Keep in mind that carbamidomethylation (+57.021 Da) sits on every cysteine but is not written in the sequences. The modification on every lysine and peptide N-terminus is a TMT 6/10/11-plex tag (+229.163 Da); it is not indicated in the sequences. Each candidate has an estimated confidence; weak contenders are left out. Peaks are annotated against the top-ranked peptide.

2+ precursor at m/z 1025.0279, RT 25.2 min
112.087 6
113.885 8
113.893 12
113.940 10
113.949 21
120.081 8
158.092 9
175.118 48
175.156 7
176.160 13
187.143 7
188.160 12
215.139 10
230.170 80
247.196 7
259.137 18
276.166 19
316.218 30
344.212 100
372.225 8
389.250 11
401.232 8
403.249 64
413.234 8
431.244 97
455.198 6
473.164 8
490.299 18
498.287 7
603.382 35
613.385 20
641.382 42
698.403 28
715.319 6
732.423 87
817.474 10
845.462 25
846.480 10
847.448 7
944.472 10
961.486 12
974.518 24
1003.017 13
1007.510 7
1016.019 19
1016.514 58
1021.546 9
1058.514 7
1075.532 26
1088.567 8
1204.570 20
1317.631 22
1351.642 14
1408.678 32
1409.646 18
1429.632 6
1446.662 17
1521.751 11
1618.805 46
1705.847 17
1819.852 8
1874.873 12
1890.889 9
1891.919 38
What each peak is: b1 (344.212) | b2 (431.244) | y6 (732.423) | tag ion (230.170) | a2 (403.249) | precursor-NH3(2+) (1016.514) | y1 (175.118) | y14 (1618.805) | b4 (641.382) | y5 (603.382) | y12 (1408.678) | a1 (316.218) | b5 (698.403) | y9 (1075.532) | b6 (845.462) | b7 (974.518) | b10 (1317.631) | y10 (1204.570) | a4 (613.385) | y2 (276.166) | precursor-H2O(2+) (1016.019) | y2-NH3 (259.137) | y4 (490.299) | b11 (1446.662) | y15 (1705.847) | y11 (1351.642) | y8 (961.486) | y3 (389.250) | y13 (1521.751) | a6 (817.474) | int. IT (215.139) | y8-NH3 (944.472) | y1-NH3 (158.092) | immonium F (120.081) | b8 (1088.567) | y3-NH3 (372.225) | int. ENND (473.164) | b2-H2O (413.234) | y7 (847.448) | y9-NH3 (1058.514) | int. IT-CO (187.143) | b11-NH3 (1429.632) | immonium R-NH3 (112.087)
Shortlist:
  NSPLGFENNDEITITR [99%]
Modifications: only the fixed ones | Molecular formula: C85[13C]4H142N23[15N]O31 | Monoisotopic mass: 2048.0377 Da | Precursor mass error: +1.7 ppm | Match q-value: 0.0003 | Protein match: Structural maintenance of chromosomes protein 2 (SMC2, Q90988) | Precursor neutral mass: 2048.041 Da

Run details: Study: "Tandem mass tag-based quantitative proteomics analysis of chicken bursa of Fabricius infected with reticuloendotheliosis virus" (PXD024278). This sample is of Gallus gallus origin. Conditions of this sample: strain: specific-pathogen-free chicken; material: bursa of Fabricius; fraction: 5. The peptides come from proteins digested with trypsin. Acquisition: HCD on Q Exactive Plus.